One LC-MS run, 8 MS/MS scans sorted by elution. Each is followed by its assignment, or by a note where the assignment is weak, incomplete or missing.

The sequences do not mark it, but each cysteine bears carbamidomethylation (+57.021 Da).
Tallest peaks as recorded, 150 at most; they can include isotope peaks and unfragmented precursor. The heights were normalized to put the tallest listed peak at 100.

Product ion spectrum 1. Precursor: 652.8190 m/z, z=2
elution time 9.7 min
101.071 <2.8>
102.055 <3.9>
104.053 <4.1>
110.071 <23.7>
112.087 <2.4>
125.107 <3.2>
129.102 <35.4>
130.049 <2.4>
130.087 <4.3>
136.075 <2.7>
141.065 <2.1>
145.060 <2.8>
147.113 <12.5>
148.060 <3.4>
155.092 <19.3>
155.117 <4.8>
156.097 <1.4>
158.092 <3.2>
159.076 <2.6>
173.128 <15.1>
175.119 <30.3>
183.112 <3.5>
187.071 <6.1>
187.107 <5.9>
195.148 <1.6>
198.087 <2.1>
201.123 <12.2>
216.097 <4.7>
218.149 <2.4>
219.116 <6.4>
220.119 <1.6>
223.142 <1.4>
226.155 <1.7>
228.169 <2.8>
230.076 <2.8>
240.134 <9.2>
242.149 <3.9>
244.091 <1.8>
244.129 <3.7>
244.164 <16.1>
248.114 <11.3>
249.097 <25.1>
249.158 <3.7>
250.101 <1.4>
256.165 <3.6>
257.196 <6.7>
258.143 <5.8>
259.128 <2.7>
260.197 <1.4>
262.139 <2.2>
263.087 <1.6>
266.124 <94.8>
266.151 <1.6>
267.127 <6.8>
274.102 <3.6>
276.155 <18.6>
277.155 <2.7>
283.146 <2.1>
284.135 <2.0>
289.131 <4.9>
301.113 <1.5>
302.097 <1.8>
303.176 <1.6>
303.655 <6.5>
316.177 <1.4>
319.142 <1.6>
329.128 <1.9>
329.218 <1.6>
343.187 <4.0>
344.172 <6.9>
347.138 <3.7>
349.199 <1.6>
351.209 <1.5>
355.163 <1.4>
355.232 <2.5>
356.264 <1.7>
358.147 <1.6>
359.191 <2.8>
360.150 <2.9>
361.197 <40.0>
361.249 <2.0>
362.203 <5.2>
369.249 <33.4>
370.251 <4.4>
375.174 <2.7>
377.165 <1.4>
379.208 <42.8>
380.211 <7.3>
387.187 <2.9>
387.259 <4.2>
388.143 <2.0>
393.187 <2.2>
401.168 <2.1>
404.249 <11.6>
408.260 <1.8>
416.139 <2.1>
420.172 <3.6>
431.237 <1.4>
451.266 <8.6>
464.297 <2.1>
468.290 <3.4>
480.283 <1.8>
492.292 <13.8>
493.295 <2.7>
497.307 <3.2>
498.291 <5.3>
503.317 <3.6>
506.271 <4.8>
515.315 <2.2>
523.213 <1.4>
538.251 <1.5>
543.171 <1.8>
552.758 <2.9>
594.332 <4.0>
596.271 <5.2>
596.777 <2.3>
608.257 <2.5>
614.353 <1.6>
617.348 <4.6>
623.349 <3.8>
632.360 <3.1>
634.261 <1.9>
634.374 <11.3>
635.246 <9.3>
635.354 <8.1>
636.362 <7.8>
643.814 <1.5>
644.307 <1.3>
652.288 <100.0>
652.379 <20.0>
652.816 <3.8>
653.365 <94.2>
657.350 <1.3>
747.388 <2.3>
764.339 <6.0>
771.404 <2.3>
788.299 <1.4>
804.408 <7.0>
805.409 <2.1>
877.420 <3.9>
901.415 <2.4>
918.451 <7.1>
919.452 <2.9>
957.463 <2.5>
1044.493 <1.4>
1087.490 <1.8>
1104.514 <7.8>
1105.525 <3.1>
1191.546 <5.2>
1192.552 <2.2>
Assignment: LSGENGDEVKKE (confidence 0.99)
Cleavages seen: 11 of 11 | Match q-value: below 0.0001 | Organism: Homo sapiens
Ions assigned:
102.055  immonium E
130.049  y1-H2O
148.060  y1
173.128  a2
183.112  b2-H2O
201.123  b2
240.134  b3-H2O
258.143  b3
259.128  y2-NH3
276.155  y2
277.155  y2 isotope
359.191  a4
387.187  b4
404.249  y3
503.317  y4
552.758  y10^2
596.271  y11^2
596.777  y11^2 isotope
614.353  y5-H2O
632.360  y5
643.814  precursor-H2O^2
644.307  precursor-NH3^2
652.816  precursor^2
747.388  y6
804.408  y7
805.409  y7 isotope
901.415  y8-NH3
918.451  y8
919.452  y8 isotope
1087.490  y10-NH3
1104.514  y10
1105.525  y10 isotope
1191.546  y11
1192.552  y11 isotope

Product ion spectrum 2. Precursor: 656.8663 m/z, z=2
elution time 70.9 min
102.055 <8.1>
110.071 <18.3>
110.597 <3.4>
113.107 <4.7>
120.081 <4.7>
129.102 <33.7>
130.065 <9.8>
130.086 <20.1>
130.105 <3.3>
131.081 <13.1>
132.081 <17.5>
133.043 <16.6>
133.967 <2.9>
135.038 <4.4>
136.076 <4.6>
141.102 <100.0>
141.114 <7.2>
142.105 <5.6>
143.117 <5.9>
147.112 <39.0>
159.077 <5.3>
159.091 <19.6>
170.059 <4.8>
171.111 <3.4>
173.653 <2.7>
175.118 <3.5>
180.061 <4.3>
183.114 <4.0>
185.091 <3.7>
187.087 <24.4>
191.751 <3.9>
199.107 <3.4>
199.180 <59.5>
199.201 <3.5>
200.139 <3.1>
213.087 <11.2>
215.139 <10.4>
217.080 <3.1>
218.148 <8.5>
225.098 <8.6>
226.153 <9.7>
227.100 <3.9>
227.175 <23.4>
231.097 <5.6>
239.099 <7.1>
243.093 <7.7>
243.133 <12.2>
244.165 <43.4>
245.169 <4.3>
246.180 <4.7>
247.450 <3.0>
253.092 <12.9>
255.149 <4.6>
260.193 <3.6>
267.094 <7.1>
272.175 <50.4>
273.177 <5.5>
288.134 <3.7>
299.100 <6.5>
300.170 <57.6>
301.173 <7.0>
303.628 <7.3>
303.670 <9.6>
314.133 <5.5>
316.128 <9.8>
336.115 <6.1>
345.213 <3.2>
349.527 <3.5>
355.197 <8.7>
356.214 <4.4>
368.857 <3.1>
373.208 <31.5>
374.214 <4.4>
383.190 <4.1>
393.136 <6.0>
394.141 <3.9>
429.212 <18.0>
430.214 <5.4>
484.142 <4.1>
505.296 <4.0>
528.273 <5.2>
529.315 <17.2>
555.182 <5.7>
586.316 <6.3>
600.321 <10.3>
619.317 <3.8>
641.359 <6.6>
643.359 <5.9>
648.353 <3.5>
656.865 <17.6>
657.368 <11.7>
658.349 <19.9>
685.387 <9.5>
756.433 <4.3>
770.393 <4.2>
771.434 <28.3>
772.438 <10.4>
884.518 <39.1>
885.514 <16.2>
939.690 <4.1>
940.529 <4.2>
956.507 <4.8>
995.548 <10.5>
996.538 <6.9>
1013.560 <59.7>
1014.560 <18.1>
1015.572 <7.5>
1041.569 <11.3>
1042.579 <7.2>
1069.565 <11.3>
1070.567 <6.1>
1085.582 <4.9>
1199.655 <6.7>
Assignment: LWELLEREPK (confidence 0.99)
Cleavages seen: 7 of 9 | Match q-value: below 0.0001 | Organism: Homo sapiens
Ions assigned:
102.055  immonium E
129.102  y1-H2O
130.086  y1-NH3
130.105  y1-H2O isotope
147.112  y1
159.091  immonium W
199.180  internal LL-CO
215.139  internal EL-CO
226.153  y2-H2O
227.175  internal LL
243.133  internal EL
244.165  y2
245.169  y2 isotope
272.175  a2
273.177  a2 isotope
288.134  internal WE-CO
300.170  b2
301.173  b2 isotope
316.128  internal WE
355.197  y3-H2O
373.208  y3
374.214  y3 isotope
429.212  b3
430.214  b3 isotope
528.273  internal LERE
600.321  y9^2
648.353  precursor-NH3^2
656.865  precursor^2
657.368  precursor^2 isotope
771.434  y6
772.438  y6 isotope
884.518  y7
885.514  y7 isotope
940.529  b7
995.548  y8-H2O
996.538  y8-NH3
1013.560  y8
1014.560  y8 isotope
1015.572  y8 2nd isotope
1041.569  a8
1042.579  a8 isotope
1069.565  b8
1070.567  b8 isotope

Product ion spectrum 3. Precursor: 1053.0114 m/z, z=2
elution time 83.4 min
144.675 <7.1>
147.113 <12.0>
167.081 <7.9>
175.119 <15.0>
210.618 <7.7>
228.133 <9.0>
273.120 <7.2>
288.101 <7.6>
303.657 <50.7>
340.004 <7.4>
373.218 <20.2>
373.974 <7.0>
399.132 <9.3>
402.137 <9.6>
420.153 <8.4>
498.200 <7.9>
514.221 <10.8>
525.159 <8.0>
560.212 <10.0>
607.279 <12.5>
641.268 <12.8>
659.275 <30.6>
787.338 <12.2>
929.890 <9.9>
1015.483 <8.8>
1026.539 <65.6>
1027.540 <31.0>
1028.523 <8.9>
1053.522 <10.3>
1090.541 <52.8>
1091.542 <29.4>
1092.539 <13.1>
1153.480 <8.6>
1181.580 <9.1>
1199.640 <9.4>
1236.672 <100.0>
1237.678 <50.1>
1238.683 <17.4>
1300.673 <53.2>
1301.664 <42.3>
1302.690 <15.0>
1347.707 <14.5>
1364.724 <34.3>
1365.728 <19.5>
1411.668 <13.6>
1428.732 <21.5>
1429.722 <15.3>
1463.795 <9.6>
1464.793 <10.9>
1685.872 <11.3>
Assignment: GSQM(ox)GTVQPIPCLLSM(ox)PTR (confidence 0.90)
Cleavages seen: 8 of 18 | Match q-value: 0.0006 | Organism: Homo sapiens
Ions assigned:
175.119  y1
273.120  b3
373.218  y3
420.153  b4
514.221  b6-CH4SO
560.212  b6-H2O
607.279  y5
659.275  b7-H2O
787.338  b8-H2O
1015.483  b10
1026.539  y9-CH4SO
1027.540  y9-CH4SO isotope
1090.541  y9
1091.542  y9 isotope
1092.539  y9 2nd isotope
1236.672  y11-CH4SO
1237.678  y11-CH4SO isotope
1238.683  y11-CH4SO 2nd isotope
1300.673  y11
1364.724  y12-CH4SO
1365.728  y12-CH4SO isotope
1428.732  y12
1463.795  y13-CH4SO
1464.793  y13-CH4SO isotope
1685.872  y15

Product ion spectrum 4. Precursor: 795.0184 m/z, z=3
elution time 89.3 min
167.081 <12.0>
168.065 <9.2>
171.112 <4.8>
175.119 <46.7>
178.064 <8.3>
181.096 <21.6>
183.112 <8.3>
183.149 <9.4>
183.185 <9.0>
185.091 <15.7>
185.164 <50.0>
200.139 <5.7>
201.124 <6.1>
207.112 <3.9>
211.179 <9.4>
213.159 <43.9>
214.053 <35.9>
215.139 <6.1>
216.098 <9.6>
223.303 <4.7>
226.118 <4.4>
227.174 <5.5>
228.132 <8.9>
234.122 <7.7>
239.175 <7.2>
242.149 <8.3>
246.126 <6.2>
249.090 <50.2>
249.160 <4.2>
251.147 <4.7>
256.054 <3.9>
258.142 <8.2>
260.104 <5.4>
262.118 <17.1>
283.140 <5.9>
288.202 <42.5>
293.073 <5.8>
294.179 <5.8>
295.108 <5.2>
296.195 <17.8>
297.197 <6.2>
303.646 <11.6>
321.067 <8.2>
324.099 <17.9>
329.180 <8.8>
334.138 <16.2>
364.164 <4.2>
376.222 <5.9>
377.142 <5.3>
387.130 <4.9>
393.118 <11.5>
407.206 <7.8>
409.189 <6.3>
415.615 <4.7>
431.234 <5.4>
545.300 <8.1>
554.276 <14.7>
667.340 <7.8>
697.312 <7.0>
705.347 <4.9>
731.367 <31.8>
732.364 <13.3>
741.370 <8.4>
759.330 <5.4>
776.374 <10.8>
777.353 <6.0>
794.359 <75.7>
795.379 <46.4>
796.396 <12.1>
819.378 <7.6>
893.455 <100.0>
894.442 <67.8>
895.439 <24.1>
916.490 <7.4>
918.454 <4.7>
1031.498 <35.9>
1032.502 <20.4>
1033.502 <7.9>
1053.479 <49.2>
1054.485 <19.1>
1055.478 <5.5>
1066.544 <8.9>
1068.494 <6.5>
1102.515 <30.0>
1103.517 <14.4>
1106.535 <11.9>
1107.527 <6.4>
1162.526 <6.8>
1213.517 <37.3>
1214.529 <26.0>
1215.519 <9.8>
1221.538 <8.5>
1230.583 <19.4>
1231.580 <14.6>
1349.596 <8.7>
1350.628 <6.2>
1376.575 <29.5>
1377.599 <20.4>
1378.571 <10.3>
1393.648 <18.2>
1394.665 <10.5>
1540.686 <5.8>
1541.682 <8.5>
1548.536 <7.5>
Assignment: TM(ox)FNFDAFYQAHYGEQLER (confidence 0.99)
Cleavages seen: 6 of 18 | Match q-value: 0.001 | Organism: Homo sapiens
Ions assigned:
175.119  y1
185.091  b2-CH4SO
249.090  b2
334.138  internal FDA
377.142  internal NFD
409.189  internal FNF
545.300  y4
731.367  y6
732.364  y6 isotope
1230.583  y10
1231.580  y10 isotope
1393.648  y11

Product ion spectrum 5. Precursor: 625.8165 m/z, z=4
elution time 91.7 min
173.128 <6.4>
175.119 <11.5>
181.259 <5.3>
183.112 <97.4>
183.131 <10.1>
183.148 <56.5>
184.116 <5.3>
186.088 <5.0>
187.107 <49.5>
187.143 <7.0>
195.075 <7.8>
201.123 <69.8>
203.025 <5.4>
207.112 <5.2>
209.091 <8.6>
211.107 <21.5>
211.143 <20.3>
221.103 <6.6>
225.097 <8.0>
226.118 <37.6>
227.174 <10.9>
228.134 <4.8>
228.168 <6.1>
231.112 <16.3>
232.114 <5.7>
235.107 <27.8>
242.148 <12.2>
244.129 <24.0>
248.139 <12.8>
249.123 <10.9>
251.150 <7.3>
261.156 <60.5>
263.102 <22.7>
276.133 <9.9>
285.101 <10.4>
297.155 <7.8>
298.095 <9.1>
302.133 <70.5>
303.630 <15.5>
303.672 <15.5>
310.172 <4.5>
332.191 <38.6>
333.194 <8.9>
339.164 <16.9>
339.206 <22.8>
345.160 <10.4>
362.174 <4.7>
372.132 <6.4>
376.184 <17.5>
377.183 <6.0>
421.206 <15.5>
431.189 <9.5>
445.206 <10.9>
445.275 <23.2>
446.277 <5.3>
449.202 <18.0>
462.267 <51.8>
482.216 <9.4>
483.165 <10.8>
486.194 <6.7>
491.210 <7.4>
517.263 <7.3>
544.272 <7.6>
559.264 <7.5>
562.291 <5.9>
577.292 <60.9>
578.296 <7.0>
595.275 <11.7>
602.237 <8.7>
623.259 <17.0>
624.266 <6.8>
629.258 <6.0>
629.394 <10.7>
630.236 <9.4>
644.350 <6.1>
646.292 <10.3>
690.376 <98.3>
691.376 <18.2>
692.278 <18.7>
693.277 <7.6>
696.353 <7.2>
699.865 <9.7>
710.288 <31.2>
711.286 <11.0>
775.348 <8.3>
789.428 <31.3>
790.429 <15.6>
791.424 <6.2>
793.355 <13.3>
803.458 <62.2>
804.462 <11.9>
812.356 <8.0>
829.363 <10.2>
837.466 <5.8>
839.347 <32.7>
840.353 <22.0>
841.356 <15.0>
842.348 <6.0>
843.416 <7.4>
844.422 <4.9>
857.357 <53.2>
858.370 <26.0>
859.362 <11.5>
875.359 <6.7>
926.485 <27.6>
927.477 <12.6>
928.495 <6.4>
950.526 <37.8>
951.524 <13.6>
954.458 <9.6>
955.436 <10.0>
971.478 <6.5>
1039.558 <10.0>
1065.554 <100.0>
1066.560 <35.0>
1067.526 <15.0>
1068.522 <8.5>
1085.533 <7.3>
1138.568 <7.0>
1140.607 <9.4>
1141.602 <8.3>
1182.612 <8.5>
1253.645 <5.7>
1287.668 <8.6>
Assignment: EVQM(ox)HSFPLQFTLHCALLANK (confidence 0.99)
Cleavages seen: 10 of 20 | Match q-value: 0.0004 | Organism: Homo sapiens
Ions assigned:
201.123  a2
211.107  b2-H2O
244.129  y2-NH3
261.156  y2
332.191  y3
333.194  y3 isotope
339.164  b3-H2O
345.160  internal CAL
372.132  internal M(ox)HS
377.183  internal QFT
445.275  y4
446.277  y4 isotope
482.216  internal LHCA
486.194  b4-H2O
562.291  y10-NH3^2
623.259  b5-H2O
624.266  b5-H2O isotope
629.394  y6
644.350  y11^2
699.865  y12-NH3^2
710.288  b6-H2O
711.286  b6-H2O isotope
789.428  y7
790.429  y7 isotope
857.357  b7-H2O
875.359  b7
926.485  y8
1039.558  y9
1140.607  y10
1141.602  y10 isotope
1287.668  y11

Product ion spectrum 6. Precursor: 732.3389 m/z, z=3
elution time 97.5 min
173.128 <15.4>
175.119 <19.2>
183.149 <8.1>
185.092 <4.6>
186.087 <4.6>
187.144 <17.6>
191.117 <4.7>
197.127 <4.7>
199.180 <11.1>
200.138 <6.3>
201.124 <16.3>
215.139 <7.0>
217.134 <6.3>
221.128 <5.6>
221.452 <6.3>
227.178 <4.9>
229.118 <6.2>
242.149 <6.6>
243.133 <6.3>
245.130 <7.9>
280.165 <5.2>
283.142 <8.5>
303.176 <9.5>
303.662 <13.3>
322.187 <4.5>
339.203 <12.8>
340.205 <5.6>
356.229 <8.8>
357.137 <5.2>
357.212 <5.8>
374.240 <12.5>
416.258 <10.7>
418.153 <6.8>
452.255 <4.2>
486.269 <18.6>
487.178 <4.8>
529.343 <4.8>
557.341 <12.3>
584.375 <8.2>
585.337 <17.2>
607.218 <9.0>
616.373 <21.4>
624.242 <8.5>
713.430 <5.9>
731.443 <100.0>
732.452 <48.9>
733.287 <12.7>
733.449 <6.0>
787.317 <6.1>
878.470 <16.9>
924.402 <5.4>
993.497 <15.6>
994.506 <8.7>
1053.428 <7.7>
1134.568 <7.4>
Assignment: QGM(ox)QYYLSSQDFDSLLQR (confidence 0.99)
Cleavages seen: 9 of 17 | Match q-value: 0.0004 | Organism: Homo sapiens
Ions assigned:
175.119  y1
186.087  b2
303.176  y2
416.258  y3
418.153  internal SSQD
529.343  y4
607.218  b5-NH3
616.373  y5
624.242  b5
878.470  y7
993.497  y8
994.506  y8 isotope

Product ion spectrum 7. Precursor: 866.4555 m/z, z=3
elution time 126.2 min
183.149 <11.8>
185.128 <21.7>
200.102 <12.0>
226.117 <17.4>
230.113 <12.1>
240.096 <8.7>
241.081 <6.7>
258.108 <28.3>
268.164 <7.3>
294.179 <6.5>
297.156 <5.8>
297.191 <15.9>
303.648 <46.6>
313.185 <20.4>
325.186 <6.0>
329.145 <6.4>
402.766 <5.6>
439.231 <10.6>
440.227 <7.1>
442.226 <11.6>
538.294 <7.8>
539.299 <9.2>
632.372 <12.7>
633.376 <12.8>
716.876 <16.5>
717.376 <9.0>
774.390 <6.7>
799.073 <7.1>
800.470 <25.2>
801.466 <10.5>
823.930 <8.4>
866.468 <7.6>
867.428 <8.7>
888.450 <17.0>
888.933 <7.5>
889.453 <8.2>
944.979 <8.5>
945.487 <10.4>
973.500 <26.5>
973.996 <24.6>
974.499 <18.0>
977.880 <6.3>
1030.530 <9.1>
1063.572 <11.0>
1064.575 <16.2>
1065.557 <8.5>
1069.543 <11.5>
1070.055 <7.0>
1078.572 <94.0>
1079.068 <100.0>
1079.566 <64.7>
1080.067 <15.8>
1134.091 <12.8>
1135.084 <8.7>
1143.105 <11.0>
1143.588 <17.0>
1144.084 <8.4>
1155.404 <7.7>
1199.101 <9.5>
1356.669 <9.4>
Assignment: LAQEPLGLEVDQFLEDVRLQER (confidence 0.90)
Cleavages seen: 10 of 21 | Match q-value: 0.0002 | Organism: Homo sapiens
Ions assigned:
185.128  b2
200.102  internal AQ
230.113  internal QE-CO
240.096  internal QE-H2O
258.108  internal QE
268.164  internal PLG
313.185  b3
329.145  internal AQE
442.226  b4
716.876  y11^2
717.376  y11^2 isotope
774.390  y12^2
800.470  y6
801.466  y6 isotope
823.930  y13^2
888.450  y14^2
944.979  y15^2
945.487  y15^2 isotope
973.500  y16^2
973.996  y16^2 isotope
974.499  y16^2 2nd isotope
1069.543  y18-H2O^2
1078.572  y18^2
1079.068  y18^2 isotope
1079.566  y18^2 2nd isotope
1080.067  y18^2 3rd isotope
1134.091  y19-H2O^2
1143.105  y19^2

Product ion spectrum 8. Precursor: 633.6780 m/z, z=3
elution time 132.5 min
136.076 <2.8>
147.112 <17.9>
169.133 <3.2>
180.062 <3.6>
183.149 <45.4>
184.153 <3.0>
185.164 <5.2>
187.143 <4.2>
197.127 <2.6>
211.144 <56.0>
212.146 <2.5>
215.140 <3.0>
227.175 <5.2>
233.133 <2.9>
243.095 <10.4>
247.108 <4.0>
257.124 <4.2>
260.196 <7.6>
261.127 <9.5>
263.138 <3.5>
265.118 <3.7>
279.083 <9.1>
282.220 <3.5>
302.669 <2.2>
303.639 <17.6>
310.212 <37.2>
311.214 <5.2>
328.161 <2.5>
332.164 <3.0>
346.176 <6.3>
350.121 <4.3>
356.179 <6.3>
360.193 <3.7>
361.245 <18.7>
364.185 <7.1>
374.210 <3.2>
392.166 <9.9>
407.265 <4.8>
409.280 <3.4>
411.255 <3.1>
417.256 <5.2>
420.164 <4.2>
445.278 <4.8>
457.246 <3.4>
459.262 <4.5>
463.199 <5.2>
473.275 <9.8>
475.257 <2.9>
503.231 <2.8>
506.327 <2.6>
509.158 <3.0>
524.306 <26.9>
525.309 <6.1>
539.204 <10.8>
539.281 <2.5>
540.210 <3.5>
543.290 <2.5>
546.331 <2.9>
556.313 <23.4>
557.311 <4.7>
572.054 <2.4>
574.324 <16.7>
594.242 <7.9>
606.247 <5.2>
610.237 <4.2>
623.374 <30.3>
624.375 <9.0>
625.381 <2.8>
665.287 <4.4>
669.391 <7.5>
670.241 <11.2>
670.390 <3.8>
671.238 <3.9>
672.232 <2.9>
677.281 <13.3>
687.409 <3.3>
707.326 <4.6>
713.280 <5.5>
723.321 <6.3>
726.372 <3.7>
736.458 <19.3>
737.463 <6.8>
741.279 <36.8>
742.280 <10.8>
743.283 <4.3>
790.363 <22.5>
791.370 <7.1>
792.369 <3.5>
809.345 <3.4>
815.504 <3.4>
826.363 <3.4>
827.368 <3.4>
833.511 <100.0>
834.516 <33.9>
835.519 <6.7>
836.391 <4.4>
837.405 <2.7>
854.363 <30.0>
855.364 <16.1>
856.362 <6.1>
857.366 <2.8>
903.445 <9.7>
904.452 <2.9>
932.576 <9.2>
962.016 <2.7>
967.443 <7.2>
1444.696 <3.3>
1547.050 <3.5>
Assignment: M(ox)LMM(ox)MALLVPLVYTIK (confidence 0.80); alternatively M(ox)LMMM(ox)ALLVPLVYTIK (confidence 0.05); alternatively MLM(ox)M(ox)MALLVPLVYTIK (confidence 0.05)
Too few site-determining ions to place the modification firmly.
Organism: Homo sapiens
Ions assigned for the first candidate:
136.076  immonium Y
147.112  y1
183.149  internal PL-CO
184.153  internal PL-CO isotope
187.143  internal TI-CO
197.127  b2-CH4SO
211.144  internal PL
212.146  internal PL isotope
215.140  internal TI
227.175  internal LL
233.133  a2
247.108  internal YT-H2O
260.196  y2
261.127  b2
263.138  internal VY
265.118  internal YT
279.083  internal MM(ox)
310.212  internal LVP
311.214  internal LVP isotope
346.176  internal VYT-H2O
350.121  internal M(ox)MA
361.245  y3
364.185  internal VYT
392.166  b3
409.280  internal VPLV
417.256  y7^2
463.199  internal M(ox)MAL
473.275  internal PLVY
524.306  y4
525.309  y4 isotope
539.204  b4
540.210  b4 isotope
574.324  internal PLVYT
606.247  b5-CH4SO
623.374  y5
624.375  y5 isotope
625.381  y5 2nd isotope
670.241  b5
671.238  b5 isotope
677.281  b6-CH4SO
687.409  internal PLVYTI
713.280  a6
736.458  y6
737.463  y6 isotope
741.279  b6
742.280  b6 isotope
743.283  b6 2nd isotope
790.363  b7-CH4SO
791.370  b7-CH4SO isotope
792.369  b7-CH4SO 2nd isotope
815.504  y7-H2O
826.363  a7
827.368  a7 isotope
833.511  y7
834.516  y7 isotope
835.519  y7 2nd isotope
854.363  b7
855.364  b7 isotope
856.362  b7 2nd isotope
857.366  b7 3rd isotope
903.445  b8-CH4SO
904.452  b8-CH4SO isotope
932.576  y8
967.443  b8

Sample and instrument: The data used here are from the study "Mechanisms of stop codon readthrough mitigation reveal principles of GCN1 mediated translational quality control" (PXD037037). The study covers Caenorhabditis elegans and Homo sapiens. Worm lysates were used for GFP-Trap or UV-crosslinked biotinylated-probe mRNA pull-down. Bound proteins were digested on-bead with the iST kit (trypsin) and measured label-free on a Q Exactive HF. Protease used: trypsin. Tandem mass spectra were obtained on Q Exactive HF by means of HCD fragmentation.